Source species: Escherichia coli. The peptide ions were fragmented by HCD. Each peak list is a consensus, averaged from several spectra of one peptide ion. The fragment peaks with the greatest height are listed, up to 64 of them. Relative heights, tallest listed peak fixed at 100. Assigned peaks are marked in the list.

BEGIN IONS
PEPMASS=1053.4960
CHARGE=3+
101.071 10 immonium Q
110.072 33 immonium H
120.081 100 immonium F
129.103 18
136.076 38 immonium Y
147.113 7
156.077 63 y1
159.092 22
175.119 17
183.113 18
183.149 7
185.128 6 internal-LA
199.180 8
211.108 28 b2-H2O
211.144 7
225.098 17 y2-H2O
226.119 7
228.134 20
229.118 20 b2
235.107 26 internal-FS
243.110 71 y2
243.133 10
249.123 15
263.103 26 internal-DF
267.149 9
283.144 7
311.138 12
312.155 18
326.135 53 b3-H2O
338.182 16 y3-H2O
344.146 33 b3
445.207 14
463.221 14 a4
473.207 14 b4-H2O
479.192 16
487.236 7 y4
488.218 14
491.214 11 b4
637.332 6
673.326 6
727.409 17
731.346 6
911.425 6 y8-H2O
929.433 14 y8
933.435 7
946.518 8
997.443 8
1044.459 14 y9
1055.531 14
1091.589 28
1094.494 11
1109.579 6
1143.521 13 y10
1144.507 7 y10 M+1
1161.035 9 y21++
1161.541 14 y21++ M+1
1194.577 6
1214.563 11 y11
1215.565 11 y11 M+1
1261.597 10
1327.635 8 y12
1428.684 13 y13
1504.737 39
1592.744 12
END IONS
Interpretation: EVDFFSIGTNDLTQYTLAVDRGNDMISH (prob. 90%)
Modified residues: none | Theoretical neutral mass: 3157.4662 Da | Share of listed intensity explained: 62% | Cleavages seen: 13 of 27 | Protein match: Phosphoenolpyruvate-protein phosphotransferase (ptsI, P08839) | Protein's organism: Escherichia coli | Order taken from the database: E1-V2, F5-I7, G8-Y15, R21-D24, M25-I26